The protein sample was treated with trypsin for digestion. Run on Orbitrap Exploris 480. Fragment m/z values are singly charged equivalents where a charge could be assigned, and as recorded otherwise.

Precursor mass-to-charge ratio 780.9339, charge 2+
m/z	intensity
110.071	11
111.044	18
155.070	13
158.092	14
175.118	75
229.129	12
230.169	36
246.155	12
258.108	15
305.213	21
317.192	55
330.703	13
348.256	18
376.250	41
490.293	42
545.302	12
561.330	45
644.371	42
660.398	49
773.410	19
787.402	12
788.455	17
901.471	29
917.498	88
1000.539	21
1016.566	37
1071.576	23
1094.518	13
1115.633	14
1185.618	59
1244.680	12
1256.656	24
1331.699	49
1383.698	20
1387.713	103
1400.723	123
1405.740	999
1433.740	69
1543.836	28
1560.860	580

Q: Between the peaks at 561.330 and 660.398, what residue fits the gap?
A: The gap is 99.068, which matches valine (V), residue mass 99.068.

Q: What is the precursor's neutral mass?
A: Neutral mass: 1559.853 Da; formula: (m/z − 1.00728) × 2.

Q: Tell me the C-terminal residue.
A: Arginine, i.e. R.

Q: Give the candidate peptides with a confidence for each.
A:
#1 [TMTpro]-ANAVQEVVEAAR, firm

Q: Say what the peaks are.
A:
mz,ion
175.118,y1
246.155,y2
317.192,y3
545.302,y5
644.371,y6
773.410,y7
901.471,y8
1000.539,y9
1071.576,y10
1185.618,y11
376.250,b1
490.293,b2
561.330,b3
660.398,b4
788.455,b5
917.498,b6
1016.566,b7
1115.633,b8
1244.680,b9
158.092,y1-NH3
229.129,y2-NH3
348.256,a1
1560.860,parent
305.213,cleaved tag

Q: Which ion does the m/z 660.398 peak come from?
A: Ion: b4. m/z: 660.398. Corresponds to the first 4 residues (ANAV), charge 1+.

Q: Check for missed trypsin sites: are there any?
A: None.